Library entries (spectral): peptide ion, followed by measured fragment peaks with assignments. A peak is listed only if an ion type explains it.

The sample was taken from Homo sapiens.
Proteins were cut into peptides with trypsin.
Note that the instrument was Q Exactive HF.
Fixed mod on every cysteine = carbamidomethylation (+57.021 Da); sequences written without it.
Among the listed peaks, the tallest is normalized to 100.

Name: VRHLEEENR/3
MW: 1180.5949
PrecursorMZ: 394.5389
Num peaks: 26
102.055 39 Imm-E
110.072 63 Imm-H
129.113 19 Imm-R
158.092 15 y1-NH3
175.119 100 y1
197.122 38 b3++
239.150 54 b2-NH3
253.663 13 b4++
256.177 72 b2
272.135 38 y2-NH3
289.161 66 y2
318.184 34 b5++
365.238 11 a3
376.207 11 b3-NH3
400.196 11 y3-H2O
418.204 51 y3
463.721 9 y7++
478.326 13 a4
506.322 19 b4
529.236 14 y4-H2O
541.770 17 y8++
547.247 94 y4
635.361 10 b5
658.275 36 y5-H2O
676.286 71 y5
789.368 10 y6
Chance of being right: 99%

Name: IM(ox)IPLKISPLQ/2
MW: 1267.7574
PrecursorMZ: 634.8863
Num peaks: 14
130.050 15 y1-NH3
147.076 32 y1
197.129 9 b2-CH4SO
233.131 7 a2
261.127 100 b2
339.238 10 int. PLK
357.210 15 y3
374.210 7 b3
444.246 6 y4
452.323 6 int. IPLK
539.356 21 int. PLKIS
685.417 6 y6
895.566 39 y8
1008.646 8 y9
Chance of being right: 99%